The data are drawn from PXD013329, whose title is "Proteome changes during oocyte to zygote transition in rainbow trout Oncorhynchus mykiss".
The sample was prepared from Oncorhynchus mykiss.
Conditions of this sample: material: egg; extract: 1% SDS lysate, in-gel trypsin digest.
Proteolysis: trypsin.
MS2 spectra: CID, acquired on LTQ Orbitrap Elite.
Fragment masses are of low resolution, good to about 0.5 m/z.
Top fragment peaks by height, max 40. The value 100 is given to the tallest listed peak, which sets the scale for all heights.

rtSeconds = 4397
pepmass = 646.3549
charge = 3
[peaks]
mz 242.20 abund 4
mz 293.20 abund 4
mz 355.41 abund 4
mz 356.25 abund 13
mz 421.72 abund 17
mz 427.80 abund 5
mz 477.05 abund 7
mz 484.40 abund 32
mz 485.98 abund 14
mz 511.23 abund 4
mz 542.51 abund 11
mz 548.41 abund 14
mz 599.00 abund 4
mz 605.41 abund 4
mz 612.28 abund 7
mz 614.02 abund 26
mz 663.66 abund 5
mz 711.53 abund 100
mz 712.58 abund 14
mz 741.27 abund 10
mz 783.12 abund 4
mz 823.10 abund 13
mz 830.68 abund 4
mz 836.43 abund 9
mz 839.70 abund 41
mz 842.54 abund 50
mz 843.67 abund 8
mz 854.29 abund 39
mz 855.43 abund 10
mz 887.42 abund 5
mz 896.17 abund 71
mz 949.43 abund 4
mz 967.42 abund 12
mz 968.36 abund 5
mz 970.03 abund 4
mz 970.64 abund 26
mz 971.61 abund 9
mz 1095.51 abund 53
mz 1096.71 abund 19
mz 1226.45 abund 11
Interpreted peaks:
- 711.53: y6
- 842.54: y7
- 421.72: y7^2
- 970.64: y8
- 485.98: y8^2
- 542.51: y9^2
- 599.00: y10^2
- 663.66: y11^2
- 823.10: y14^2
- 293.20: b2
- 511.23: b4
- 612.28: b5
- 741.27: b6
- 854.29: b7
- 427.80: b7^2
- 967.42: b8
- 484.40: b8^2
- 1095.51: b9
- 548.41: b9^2
- 1226.45: b10
- 614.02: b10^2
- 783.12: b13^2
- 839.70: b14^2
- 896.17: b15^2
- 242.20: y2-18
- 836.43: b7-18
- 949.43: b8-18
- 830.68: b14-18^2
- 356.25: y3-17 or y6^2
- 712.58: y6 13C
- 843.67: y7 13C
- 855.43: b7 13C
- 968.36: b8 13C
- 971.61: y8 13C
Ranking: {"YEFATEILQMPIQLLK": "high"}
Elemental formula: C91H145N19O25S; Calculated mass: 1936.0380 Da; Bonds covered: 11 of 15; Measured neutral mass: 1936.043 Da; Stretches of unproven order: Y1-E2, F3-A4, P11-Q13